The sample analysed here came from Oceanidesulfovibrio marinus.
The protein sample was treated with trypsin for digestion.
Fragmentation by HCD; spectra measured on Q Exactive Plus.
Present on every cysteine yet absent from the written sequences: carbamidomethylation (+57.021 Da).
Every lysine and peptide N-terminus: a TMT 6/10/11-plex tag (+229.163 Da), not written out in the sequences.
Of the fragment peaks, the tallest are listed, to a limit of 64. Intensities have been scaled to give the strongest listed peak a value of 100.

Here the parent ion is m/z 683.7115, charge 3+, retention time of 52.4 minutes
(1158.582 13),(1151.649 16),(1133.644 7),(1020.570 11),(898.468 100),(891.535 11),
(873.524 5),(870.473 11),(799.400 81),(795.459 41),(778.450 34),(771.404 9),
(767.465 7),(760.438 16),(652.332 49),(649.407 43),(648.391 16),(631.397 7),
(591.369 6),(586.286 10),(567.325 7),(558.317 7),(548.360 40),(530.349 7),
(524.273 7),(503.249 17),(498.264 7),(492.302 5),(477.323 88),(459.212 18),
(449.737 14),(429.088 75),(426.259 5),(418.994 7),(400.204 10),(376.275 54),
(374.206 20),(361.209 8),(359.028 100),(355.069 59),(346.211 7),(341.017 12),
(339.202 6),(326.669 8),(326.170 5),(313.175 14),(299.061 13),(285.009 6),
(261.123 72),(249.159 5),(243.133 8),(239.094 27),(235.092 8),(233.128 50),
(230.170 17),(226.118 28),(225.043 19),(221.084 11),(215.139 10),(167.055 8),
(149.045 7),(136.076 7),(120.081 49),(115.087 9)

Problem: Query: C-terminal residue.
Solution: Residue: lysine (K).

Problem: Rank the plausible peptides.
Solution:
- MYQFVPYIETATK: 99%

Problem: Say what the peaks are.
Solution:
898.468	b(5)+
477.323	y(2)+
799.400	b(4)+
261.123	int PY
376.275	y(1)+
233.128	int PY-CO
652.332	b(3)+
120.081	imm(F)
649.407	y(4)+
548.360	y(3)+
778.450	y(5)+
374.206	int PYI
230.170	whole tag
503.249	int PYIE
1151.649	y(8)+
760.438	y(5)-H2O+
1158.582	b(7)+
891.535	y(6)+
870.473	a(5)+
215.139	int IE-CO
771.404	a(4)+
361.209	b(1)+
243.133	int IE
1133.644	y(8)-H2O+
631.397	y(4)-H2O+
567.325	y(8)-H2O++
524.273	b(2)+
136.076	imm(Y)
530.349	y(3)-H2O+
873.524	y(6)-H2O+